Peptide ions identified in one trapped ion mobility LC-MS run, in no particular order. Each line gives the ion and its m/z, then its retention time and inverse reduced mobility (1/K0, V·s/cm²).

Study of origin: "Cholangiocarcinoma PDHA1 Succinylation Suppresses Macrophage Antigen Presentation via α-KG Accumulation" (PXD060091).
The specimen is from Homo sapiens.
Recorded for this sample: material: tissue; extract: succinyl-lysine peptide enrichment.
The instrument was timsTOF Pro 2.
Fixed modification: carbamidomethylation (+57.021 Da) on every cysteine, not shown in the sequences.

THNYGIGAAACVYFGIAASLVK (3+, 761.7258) RT 58.2 min; 1/K0 = 0.944
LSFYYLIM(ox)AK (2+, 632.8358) RT 52.6 min; 1/K0 = 0.974
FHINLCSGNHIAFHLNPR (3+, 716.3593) RT 36.7 min; 1/K0 = 0.985
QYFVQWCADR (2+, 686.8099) RT 37.1 min; 1/K0 = 0.958
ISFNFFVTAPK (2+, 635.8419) RT 53.9 min; 1/K0 = 0.987
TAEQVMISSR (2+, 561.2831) RT 16.8 min; 1/K0 = 0.870
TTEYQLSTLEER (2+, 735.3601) RT 29.4 min; 1/K0 = 1.017
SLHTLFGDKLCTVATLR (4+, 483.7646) RT 41.6 min; 1/K0 = 0.861
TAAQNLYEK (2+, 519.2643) RT 11.4 min; 1/K0 = 0.870
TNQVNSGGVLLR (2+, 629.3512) RT 22.9 min; 1/K0 = 0.937
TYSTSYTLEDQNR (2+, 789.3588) RT 19.8 min; 1/K0 = 1.019
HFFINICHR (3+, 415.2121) RT 26.3 min; 1/K0 = 0.758
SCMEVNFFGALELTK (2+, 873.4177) RT 57.4 min; 1/K0 = 1.093
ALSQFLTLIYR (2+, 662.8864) RT 57.9 min; 1/K0 = 0.987
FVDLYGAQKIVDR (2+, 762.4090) RT 37.1 min; 1/K0 = 1.097
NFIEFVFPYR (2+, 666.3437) RT 57.3 min; 1/K0 = 0.966
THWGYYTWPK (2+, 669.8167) RT 33.5 min; 1/K0 = 0.975
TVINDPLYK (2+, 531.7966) RT 28.4 min; 1/K0 = 0.881
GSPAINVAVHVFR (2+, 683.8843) RT 37.5 min; 1/K0 = 1.054
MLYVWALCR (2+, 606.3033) RT 51.1 min; 1/K0 = 0.921
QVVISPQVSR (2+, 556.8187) RT 22.7 min; 1/K0 = 0.883
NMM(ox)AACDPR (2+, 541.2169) RT 8.0 min; 1/K0 = 0.875
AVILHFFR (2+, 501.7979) RT 39.1 min; 1/K0 = 0.882
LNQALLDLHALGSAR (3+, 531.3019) RT 42.0 min; 1/K0 = 0.842
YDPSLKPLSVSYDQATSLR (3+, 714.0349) RT 39.8 min; 1/K0 = 0.924
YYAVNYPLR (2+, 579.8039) RT 32.2 min; 1/K0 = 0.905
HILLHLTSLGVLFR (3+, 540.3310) RT 52.0 min; 1/K0 = 0.889
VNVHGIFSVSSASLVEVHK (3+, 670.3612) RT 40.5 min; 1/K0 = 0.982
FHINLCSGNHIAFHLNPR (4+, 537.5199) RT 36.7 min; 1/K0 = 0.863
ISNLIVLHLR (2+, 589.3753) RT 41.0 min; 1/K0 = 0.963
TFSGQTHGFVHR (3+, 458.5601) RT 10.5 min; 1/K0 = 0.781
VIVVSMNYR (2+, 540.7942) RT 32.2 min; 1/K0 = 0.899
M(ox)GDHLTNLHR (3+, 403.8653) RT 7.6 min; 1/K0 = 0.728
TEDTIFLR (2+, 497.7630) RT 32.3 min; 1/K0 = 0.839
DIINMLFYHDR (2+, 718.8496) RT 53.6 min; 1/K0 = 1.002
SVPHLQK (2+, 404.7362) RT 7.9 min; 1/K0 = 0.788
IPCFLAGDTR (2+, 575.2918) RT 36.2 min; 1/K0 = 0.908
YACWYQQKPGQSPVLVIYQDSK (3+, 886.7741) RT 44.4 min; 1/K0 = 1.005
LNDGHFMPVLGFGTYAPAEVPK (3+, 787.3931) RT 52.2 min; 1/K0 = 1.001
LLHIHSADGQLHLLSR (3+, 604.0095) RT 28.9 min; 1/K0 = 0.883
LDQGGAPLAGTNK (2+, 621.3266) RT 14.0 min; 1/K0 = 0.934
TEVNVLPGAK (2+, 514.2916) RT 23.0 min; 1/K0 = 0.839
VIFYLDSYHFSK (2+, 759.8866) RT 44.5 min; 1/K0 = 1.048